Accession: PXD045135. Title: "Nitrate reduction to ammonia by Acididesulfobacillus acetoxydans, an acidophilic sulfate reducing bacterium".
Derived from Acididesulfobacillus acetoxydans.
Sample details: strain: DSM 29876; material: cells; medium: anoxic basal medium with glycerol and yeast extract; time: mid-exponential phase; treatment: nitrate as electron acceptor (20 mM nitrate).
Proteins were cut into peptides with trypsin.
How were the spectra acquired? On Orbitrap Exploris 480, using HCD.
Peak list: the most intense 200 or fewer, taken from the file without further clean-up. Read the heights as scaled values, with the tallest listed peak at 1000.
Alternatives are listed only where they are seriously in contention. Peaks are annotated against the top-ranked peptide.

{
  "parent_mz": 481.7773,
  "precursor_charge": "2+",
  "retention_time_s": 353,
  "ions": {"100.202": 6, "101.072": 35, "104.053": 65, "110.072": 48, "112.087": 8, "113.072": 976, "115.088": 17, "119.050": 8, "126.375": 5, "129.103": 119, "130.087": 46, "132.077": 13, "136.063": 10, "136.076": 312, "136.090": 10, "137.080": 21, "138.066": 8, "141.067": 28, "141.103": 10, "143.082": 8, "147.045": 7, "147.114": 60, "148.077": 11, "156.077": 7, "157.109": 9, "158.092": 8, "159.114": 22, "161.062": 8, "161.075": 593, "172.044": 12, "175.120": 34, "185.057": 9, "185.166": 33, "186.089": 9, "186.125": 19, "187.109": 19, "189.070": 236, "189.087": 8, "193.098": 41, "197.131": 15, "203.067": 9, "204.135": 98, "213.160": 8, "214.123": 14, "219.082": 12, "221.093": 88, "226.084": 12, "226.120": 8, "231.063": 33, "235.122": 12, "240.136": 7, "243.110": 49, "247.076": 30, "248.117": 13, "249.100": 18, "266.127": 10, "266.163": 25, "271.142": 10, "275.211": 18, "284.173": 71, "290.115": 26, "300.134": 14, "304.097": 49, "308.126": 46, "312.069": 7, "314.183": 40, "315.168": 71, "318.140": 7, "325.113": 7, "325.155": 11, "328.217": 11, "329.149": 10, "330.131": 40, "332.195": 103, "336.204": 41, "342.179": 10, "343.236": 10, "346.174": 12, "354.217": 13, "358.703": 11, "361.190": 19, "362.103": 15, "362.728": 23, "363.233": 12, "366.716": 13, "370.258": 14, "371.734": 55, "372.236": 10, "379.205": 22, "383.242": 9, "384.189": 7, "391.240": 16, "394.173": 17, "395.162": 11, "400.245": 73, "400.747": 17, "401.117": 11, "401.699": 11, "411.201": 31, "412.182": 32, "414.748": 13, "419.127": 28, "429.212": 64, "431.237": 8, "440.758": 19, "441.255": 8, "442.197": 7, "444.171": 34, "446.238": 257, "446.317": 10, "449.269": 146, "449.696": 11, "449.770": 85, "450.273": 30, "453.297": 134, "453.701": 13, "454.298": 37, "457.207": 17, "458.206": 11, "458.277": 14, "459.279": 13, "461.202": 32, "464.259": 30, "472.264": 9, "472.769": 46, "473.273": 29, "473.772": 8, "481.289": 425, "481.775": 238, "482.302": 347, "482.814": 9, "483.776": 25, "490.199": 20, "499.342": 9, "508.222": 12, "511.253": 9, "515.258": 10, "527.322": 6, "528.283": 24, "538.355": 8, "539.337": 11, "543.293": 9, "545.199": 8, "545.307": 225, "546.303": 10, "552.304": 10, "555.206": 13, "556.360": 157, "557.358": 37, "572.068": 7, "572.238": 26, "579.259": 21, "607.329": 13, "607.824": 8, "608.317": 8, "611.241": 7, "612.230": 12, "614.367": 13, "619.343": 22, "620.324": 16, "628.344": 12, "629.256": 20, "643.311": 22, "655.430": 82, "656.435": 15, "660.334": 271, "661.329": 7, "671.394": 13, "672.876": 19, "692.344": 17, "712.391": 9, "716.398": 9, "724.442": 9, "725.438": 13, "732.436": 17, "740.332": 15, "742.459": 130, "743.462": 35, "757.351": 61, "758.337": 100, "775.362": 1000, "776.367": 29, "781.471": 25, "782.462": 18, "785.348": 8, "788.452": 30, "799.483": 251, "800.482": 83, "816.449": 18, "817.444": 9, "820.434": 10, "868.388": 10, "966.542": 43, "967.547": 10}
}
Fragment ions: 147.114 y1, 343.236 y3, 499.342 y4, 556.360 y5, 655.430 y6, 328.217 y6^2, 742.459 y7, 371.734 y7^2, 799.483 y8, 400.245 y8^2, 221.093 b2, 308.126 b3, 620.324 b6, 816.449 b8, 129.103 y1-H2O, 130.087 y1-NH3, 539.337 y5-NH3, 725.438 y7-NH3, 362.728 y7-H2O^2, 781.471 y8-H2O, 782.462 y8-NH3, 391.240 y8-H2O^2, 290.115 b3-H2O, 193.098 a2, 472.769 precursor-H2O^2, 481.775 precursor^2, 112.087 immonium R-NH3, 136.076 immonium Y, 137.080 immonium Y 13C, 363.233 y7-H2O^2 13C, 372.236 y7^2 13C, 400.747 y8^2 13C, 473.273 precursor-H2O^2 13C, 473.772 precursor-H2O^2 13C2, 557.358 y5 13C, 656.435 y6 13C, 743.462 y7 13C, 800.482 y8 13C
Match: YGSVGRPVK
How sure: 99%
Calculated monoisotopic mass: 961.5345 Da; Precursor error: +5.7 ppm; Matched intensity: 23%; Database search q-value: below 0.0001; Protein match: HAMP domain protein (DEACI_2868, A0A8S0Y3L6); Protein's organism: Acididesulfobacillus acetoxydans; Precursor neutral mass: 961.540 Da
Looks chimeric with: GMDDVNQGK [z=2] - 189.070 b2, 204.135 y2, 304.097 b3, 332.195 y3, 419.127 b4, 446.238 y4, 545.307 y5, 660.334 y6, 775.362 y7